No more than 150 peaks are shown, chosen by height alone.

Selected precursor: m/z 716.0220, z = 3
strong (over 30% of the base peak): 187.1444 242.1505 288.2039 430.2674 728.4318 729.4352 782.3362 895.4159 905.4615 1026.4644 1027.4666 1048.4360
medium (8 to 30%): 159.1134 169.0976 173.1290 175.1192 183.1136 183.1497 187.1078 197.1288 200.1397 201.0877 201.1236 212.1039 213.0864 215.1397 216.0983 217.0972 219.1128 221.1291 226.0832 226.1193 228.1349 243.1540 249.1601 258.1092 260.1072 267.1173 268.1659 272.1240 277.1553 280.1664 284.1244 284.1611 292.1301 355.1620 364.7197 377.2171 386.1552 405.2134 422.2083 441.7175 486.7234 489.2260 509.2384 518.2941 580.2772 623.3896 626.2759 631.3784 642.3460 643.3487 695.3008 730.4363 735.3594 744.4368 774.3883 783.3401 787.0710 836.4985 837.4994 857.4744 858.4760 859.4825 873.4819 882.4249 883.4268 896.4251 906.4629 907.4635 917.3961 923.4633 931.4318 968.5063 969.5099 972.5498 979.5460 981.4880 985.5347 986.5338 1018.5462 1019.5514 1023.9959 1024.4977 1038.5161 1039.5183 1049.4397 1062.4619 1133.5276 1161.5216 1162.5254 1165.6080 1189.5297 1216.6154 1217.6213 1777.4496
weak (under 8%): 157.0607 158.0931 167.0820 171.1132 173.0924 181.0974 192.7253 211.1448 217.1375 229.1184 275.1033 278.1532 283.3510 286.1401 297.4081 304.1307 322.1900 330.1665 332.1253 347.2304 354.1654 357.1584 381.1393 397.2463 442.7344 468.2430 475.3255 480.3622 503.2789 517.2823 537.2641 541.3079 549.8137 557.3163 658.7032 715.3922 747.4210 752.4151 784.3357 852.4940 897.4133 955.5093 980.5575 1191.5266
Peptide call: VSDQTDRDMIQEPLTELR
Certainty: confident, 99%
Elemental formula: C88H148N26O34S
Calculated monoisotopic mass: 2145.0372 Da
Intensity explained: 27%
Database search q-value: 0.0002
Measured neutral mass: 2145.044 Da
Order not shown by the fragments: D3-D8, T15-E16
Annotation: 728.4318 is y6, 729.4352 is y6 13C, 1048.4360 is b9, 288.2039 is y2, 175.1192 is y1, 857.4744 is y7, 985.5347 is y8, 518.2941 is y4, 1161.5216 is b10, 364.7197 is y6++, 1049.4397 is b9 13C, 968.5063 is y8-NH3, 169.0976 is b2-H2O, 1162.5254 is b10 13C, 1024.4977 is y17++ 13C, 858.4760 is y7 13C, 187.1078 is b2, 631.3784 is y5, 859.4825 is y7 13C2, 355.1620 is QEP internal, 986.5338 is y8 13C, 917.3961 is b8, 1023.9959 is y17++, 159.1134 is a2, 284.1244 is b3-H2O, 730.4363 is y6 13C2, 1133.5276 is a10, 969.5099 is y8-NH3 13C, 549.8137 is y9++, 468.2430 is IQEP internal, 158.0931 is y1-NH3
Likely co-fragmented peptide: NLKPLGPMQFLGDEETVKK [z=3] - 228.1349 is b2, 475.3255 is y4, 623.3896 is b6, 905.4615 is y8, 979.5460 is b9, 1018.5462 is y9, 1165.6080 is y10

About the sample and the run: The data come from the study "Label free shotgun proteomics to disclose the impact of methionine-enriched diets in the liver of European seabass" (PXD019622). Taxonomy: Dicentrarchus labrax. Experimental condition: material: liver; time: 85 days of feeding. For digestion, trypsin was used. The mass spectrometer was Q Exactive.